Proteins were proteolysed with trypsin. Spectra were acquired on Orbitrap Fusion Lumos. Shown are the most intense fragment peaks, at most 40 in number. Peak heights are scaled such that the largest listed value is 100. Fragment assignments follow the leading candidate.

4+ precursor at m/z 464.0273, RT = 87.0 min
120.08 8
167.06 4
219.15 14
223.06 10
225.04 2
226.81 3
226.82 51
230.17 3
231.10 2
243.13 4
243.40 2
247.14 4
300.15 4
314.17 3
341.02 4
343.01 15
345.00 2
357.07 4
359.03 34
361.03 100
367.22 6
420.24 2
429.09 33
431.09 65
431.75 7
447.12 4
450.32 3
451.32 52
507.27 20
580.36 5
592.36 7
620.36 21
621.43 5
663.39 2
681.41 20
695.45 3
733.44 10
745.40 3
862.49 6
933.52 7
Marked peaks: y1+ (451.32), y3+ (621.43), b1+ (420.24), b2+ (507.27), b3+ (620.36), b4+ (733.44), b5+ (862.49), b6+ (933.52), a3+ (592.36), internal AID (300.15), internal LEA (314.17)
Best match: [TMTpro]-DSILEAIDAGIK[TMTpro], probability 99%
Modified residues: a TMTpro tag on the N-terminus and a TMTpro tag on K12; Chemical formula: C70[13C]14H143N15[15N]4O26; Calculated mass: 1852.0803 Da; Matched intensity: 24%; Stretches of unproven order: I7-A9, G10-I11